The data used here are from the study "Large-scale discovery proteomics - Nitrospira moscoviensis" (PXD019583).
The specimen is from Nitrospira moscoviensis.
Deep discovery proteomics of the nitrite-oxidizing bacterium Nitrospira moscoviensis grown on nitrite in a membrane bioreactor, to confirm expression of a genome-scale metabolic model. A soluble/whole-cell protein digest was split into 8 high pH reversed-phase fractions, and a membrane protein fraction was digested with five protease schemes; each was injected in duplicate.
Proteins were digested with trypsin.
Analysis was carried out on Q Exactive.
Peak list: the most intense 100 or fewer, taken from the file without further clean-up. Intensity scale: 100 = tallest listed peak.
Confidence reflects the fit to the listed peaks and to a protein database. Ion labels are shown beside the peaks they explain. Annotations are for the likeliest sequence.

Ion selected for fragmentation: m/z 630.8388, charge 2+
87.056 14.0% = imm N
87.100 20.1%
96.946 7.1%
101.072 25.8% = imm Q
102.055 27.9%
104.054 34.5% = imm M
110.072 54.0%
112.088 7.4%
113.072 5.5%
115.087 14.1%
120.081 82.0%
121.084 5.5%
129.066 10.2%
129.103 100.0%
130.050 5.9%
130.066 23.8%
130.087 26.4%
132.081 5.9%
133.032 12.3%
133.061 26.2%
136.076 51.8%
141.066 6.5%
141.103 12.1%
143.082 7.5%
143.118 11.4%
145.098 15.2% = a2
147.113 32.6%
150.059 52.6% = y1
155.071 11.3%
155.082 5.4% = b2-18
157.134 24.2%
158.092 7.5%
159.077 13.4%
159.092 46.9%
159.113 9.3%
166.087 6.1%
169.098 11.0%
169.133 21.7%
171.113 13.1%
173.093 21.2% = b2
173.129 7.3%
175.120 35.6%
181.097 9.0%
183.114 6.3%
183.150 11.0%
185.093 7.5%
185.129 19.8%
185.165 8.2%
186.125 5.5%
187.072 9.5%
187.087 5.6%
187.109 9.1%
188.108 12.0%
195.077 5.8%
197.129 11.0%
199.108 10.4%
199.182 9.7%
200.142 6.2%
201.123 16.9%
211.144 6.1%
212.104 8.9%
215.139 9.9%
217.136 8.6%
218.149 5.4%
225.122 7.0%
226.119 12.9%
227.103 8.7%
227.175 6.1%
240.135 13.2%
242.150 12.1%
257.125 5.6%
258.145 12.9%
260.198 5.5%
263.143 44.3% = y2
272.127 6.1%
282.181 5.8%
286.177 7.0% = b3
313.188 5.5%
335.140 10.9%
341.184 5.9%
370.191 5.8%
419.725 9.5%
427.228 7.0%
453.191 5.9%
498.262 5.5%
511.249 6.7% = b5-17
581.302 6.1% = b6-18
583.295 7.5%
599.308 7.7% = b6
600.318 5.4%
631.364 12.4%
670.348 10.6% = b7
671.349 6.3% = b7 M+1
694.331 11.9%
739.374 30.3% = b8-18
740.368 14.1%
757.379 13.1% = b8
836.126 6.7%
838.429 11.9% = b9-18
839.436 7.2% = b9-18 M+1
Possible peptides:
  TALQNAASVAALM | confident
Mods: none | Intensity explained: 21% | Bonds covered: 7 of 12 | Cleavage: one end was not made by the enzyme